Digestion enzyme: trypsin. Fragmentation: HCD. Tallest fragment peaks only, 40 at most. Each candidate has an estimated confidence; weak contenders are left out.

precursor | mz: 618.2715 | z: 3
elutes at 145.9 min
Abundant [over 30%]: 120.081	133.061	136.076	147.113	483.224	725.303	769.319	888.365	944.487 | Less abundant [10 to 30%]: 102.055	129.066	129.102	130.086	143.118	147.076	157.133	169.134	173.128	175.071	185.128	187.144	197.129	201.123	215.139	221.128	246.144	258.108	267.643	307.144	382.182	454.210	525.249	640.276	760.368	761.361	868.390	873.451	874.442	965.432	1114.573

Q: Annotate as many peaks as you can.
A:
725.303  b6
136.076  immonium Y
888.365  b7
120.081  immonium F
769.319  y6
147.113  y1
483.224  y8^2
129.102  y1-H2O
169.134  PV-CO internal
307.144  y2
102.055  immonium E
965.432  y8
197.129  PV internal
382.182  b3
130.086  y1-NH3
525.249  y4
868.390  y7
640.276  y5
454.210  y3

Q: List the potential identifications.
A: [Gln->pyro-Glu]-QRNPMDYPVEDAFC[Carbamidomethyl]K
ID confidence: firm